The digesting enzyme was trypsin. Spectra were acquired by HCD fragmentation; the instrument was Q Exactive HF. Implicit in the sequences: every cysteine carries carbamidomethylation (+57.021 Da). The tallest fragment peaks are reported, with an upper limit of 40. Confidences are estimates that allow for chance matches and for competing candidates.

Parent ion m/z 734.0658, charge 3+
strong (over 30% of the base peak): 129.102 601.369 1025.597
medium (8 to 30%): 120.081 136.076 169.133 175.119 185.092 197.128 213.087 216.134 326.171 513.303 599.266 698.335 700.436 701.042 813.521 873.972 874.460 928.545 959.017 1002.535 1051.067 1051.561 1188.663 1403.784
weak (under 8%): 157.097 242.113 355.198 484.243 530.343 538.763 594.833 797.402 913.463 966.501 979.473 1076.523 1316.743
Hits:
- VPSGLEDVSKYPDLVAELLR, 99%
Modified residues: none; Formula: C99H162N24O32; Monoisotopic mass: 2199.1787 Da; Precursor mass error: -1.4 ppm; Explained intensity: 84%
Interpreted peaks: imm(Y) = 136.076; int PS-CO = 157.097; a2 = 169.133; y1 = 175.119; int PS = 185.092; b2 = 197.128; int PD = 213.087; int SK = 216.134; int PSG = 242.113; int PDL = 326.171; int PSGL = 355.198; int PSGLE = 484.243; y9^2 = 513.303; y10^2 = 594.833; int PSGLED = 599.266; y5 = 601.369; b7 = 698.335; y6 = 700.436; y19^3 = 701.042; b8 = 797.402; y7 = 813.521; y15^2 = 873.972; y8 = 928.545; y17^2 = 959.017; y18^2 = 1002.535; y9 = 1025.597; y19^2 = 1051.067; y19^2 13C = 1051.561; y10 = 1188.663; y11 = 1316.743; y12 = 1403.784